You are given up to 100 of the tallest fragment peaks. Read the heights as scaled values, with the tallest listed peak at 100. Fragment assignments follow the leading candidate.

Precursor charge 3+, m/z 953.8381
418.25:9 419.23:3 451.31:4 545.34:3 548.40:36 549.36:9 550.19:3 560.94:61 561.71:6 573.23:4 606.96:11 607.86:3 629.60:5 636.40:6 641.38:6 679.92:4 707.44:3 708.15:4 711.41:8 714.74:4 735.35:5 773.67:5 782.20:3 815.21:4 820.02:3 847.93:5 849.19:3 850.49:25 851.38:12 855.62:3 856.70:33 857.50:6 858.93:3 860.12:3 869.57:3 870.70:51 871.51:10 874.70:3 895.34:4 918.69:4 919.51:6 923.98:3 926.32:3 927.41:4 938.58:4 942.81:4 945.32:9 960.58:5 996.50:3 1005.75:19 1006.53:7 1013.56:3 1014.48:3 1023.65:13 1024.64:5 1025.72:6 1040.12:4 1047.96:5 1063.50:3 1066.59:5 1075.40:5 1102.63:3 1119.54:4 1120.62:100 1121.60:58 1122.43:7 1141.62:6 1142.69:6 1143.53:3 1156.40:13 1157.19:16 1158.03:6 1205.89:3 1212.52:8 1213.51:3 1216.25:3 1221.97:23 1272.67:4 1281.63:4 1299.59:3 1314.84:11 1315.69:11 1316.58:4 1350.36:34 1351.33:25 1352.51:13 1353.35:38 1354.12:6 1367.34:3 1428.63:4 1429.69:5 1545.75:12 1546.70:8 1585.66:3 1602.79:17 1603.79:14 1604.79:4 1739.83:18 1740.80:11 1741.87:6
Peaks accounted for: 418.25: b1 | 419.23: b1 13C | 451.31: y1 | 548.40: y2 | 560.94: y8^2 | 606.96: b8^2 | 636.40: b3 | 711.41: y3 | 735.35: b4 | 850.49: b5 | 851.38: b5 13C | 860.12: y14^2 | 869.57: y5 | 870.70: b13^2 | 923.98: y15^2 | 1005.75: y16^2 | 1013.56: b6 | 1023.65: y7 | 1024.64: y7 13C | 1102.63: y8-H2O | 1120.62: y8 | 1121.60: y8 13C | 1141.62: b7 | 1142.69: b7 13C | 1156.40: y19^2 or b19^2 | 1212.52: b8 or y20-H2O^2 | 1221.97: y20^2 | 1281.63: b9-H2O | 1299.59: b9 | 1314.84: y10 | 1315.69: y10 13C | 1429.69: b10-NH3 | 1545.75: b11 | 1546.70: b11 13C | 1602.79: b12 | 1603.79: b12 13C | 1739.83: b13 | 1740.80: b13 13C
Leading candidate: [+304.2071]-IMSVDYQASFVGHPPGSAYPK[+304.2071] (confidence 0.99)
Chemical formula: C119[13C]14H201N27[15N]4O36S; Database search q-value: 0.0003; Source protein: Guanine nucleotide exchange protein SMCR8 (SMCR8, Q8TEV9); Protein positions: 94-114; Protein's organism: Homo sapiens; Order taken from the database: M2-S3, F10-V11, P15-G16, S17-A18

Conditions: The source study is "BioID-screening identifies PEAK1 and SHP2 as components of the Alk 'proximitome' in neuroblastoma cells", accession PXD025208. organism=Homo sapiens. The study used BioID proximity labelling to identify proteins near the receptor tyrosine kinase ALK in neuroblastoma cells. Cells expressing inducible ALK-BirA* fusions were stimulated with ALKAL ligands with or without the ALK inhibitor lorlatinib. Biotinylated proteins were pulled down and quantified by TMT multiplexing. Conditions of this sample: strain: neuroblastoma cell line expressing inducible ALK-BirA*; material: cells; extract: streptavidin pull-down of biotinylated proteins. The peptides come from proteins digested with trypsin. The measurements used Orbitrap Fusion Lumos as the mass spectrometer and CID for fragmentation. Fragments were measured at unit resolution, so match them within 0.5 m/z.